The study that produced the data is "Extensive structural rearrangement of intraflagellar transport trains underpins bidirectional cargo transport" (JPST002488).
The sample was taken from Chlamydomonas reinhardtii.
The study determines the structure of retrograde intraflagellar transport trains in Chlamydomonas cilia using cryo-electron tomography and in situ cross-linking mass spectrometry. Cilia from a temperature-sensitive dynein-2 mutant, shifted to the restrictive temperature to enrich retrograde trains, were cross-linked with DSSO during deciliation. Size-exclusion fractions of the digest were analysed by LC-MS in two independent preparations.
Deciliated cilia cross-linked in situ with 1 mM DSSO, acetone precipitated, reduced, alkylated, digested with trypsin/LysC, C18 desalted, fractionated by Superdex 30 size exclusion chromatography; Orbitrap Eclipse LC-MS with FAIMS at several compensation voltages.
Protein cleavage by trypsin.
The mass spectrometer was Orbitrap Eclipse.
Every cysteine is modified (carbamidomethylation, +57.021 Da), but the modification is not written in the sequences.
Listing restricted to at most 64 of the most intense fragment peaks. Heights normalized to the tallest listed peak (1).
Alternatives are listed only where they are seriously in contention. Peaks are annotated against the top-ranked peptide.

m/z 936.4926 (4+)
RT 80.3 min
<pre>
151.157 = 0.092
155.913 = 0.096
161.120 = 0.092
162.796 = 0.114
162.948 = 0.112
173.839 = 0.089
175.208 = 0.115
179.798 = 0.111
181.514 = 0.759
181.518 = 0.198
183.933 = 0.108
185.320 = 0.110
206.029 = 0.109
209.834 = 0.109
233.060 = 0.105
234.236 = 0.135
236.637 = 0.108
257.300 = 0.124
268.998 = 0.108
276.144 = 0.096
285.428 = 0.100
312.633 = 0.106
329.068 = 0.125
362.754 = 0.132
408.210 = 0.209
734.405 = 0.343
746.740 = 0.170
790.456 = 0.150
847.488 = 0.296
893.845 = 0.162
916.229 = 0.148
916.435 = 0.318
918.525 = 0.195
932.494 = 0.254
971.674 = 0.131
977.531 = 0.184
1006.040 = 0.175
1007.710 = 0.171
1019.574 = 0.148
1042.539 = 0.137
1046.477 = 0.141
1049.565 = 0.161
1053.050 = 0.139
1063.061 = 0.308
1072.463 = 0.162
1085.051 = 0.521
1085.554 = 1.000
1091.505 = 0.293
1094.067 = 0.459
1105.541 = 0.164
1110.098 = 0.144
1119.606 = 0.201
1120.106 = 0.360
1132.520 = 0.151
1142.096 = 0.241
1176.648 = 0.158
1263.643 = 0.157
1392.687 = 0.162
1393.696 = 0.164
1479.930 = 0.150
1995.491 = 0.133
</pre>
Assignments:
408.210: y4
734.405: y7 +NVI
847.488: y8 +I
918.525: y9 +A
1019.574: y10 +T
1263.643: y12 +DE
1392.687: y13 +E
790.456: b13++
977.531: b17++
1006.040: b18++ +G
1063.061: b19++ +N
1119.606: b20++ +I
746.740: b20+++
1120.106: b20++ isotope
1393.696: y13 isotope
Peptide call: QLKEIEDRIIEVLSASEGNILEDETAINVISSSK - 0.90
Mods: none
Molecular formula: C160H272N42O60
Backbone bonds with an ion: 12 of 33
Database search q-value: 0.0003
Protein: Dynein axonemal heavy chain 7 (CHLRE_05g244250v5, A0A2K3DSC5)
Residues: 3420-3453
Species: Chlamydomonas reinhardtii
Observed mass: 3741.941 Da
Order not fixed by the main ion series: Q1-L13, S14-E17, D23-E24, N28-I30, S31-K34